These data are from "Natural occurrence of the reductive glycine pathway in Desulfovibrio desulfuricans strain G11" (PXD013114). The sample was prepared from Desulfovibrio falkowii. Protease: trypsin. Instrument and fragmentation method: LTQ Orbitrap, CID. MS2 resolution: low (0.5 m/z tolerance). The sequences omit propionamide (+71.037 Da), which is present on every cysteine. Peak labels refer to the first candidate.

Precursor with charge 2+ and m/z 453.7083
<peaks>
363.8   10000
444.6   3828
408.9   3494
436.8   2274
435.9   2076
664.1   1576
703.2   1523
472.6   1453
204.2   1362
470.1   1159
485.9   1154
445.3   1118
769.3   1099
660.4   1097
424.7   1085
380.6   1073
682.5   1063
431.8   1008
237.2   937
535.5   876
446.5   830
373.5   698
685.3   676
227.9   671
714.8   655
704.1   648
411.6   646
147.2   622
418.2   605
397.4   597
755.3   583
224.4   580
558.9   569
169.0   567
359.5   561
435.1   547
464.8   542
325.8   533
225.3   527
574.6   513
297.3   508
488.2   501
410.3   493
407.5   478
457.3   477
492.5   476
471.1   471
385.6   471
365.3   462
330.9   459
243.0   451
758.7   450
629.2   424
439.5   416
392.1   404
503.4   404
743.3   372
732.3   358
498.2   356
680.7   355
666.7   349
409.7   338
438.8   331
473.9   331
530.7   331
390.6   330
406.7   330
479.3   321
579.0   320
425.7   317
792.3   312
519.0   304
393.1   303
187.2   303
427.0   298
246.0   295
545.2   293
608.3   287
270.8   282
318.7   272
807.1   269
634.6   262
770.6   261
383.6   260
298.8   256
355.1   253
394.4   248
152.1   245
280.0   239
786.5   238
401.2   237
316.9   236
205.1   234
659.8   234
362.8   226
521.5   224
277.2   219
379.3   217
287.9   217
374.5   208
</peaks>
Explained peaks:
y1 +K	147.2
y2 +G	204.2
y5 +WYE	682.5
y6 +S	769.3
b5	703.2
b6^2 +G	380.6
b5-H2O	685.3
parent-H2O^2	444.6
b5 13C	704.1
Proposed sequence: HSWYEGK
P(correct): 90%
Monoisotopic mass: 905.4032 Da | Error: -1.2 ppm | Bond coverage: 4 of 6 | Species: Desulfovibrio falkowii